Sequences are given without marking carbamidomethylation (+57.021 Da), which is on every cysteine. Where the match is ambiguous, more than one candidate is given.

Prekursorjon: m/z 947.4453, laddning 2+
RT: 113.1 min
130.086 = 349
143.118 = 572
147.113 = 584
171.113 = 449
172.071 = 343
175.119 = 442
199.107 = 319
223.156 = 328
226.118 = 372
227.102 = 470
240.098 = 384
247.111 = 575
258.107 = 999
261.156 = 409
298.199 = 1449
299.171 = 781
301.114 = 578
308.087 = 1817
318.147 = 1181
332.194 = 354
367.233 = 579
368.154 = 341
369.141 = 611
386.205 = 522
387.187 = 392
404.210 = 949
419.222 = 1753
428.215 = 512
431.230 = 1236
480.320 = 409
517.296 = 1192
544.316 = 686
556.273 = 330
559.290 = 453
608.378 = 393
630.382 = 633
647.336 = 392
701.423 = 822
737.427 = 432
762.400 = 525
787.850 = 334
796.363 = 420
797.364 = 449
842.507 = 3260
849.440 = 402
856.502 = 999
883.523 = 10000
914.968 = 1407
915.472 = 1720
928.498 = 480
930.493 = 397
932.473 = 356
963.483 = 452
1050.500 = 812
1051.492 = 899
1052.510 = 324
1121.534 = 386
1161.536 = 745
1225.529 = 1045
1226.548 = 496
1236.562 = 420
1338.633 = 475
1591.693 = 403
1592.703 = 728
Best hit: AVQEQIDNM[Oxidation]TTEVSANK (prob. 99%)
Formula: C76H128N22O32S
Intensity explained: 18%
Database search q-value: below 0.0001
Observed mass: 1892.876 Da
Residues whose order the peaks leave open: A1-V2, D7-M9, E12-V13
Labelled peaks:
130.086 = 349 y1-NH3
143.118 = 572 a2
147.113 = 584 y1
171.113 = 449 b2
172.071 = 343 unassigned
175.119 = 442 unassigned
199.107 = 319 unassigned
223.156 = 328 unassigned
226.118 = 372 unassigned
227.102 = 470 unassigned
240.098 = 384 unassigned
247.111 = 575 unassigned
258.107 = 999 unassigned
261.156 = 409 y2
298.199 = 1449 unassigned
299.171 = 781 b3
301.114 = 578 unassigned
308.087 = 1817 unassigned
318.147 = 1181 unassigned
332.194 = 354 y3
367.233 = 579 unassigned
368.154 = 341 unassigned
369.141 = 611 unassigned
386.205 = 522 unassigned
387.187 = 392 unassigned
404.210 = 949 unassigned
419.222 = 1753 y4
428.215 = 512 b4
431.230 = 1236 unassigned
480.320 = 409 unassigned
517.296 = 1192 unassigned
544.316 = 686 unassigned
556.273 = 330 b5
559.290 = 453 unassigned
608.378 = 393 unassigned
630.382 = 633 unassigned
647.336 = 392 y6
701.423 = 822 unassigned
737.427 = 432 unassigned
762.400 = 525 unassigned
787.850 = 334 unassigned
796.363 = 420 unassigned
797.364 = 449 unassigned
842.507 = 3260 unassigned
849.440 = 402 y8
856.502 = 999 unassigned
883.523 = 10000 unassigned
914.968 = 1407 unassigned
915.472 = 1720 unassigned
928.498 = 480 unassigned
930.493 = 397 unassigned
932.473 = 356 y9-CH4SO
963.483 = 452 unassigned
1050.500 = 812 unassigned
1051.492 = 899 unassigned
1052.510 = 324 unassigned
1121.534 = 386 unassigned
1161.536 = 745 y11-CH4SO
1225.529 = 1045 y11
1226.548 = 496 unassigned
1236.562 = 420 unassigned
1338.633 = 475 y12
1591.693 = 403 unassigned
1592.703 = 728 unassigned

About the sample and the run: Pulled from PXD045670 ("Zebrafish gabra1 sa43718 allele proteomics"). In terms of species, the sample is from Danio rerio. Conditions of this sample: material: whole brain homogenate. Enzyme used for proteolysis: trypsin. Recorded on Q Exactive.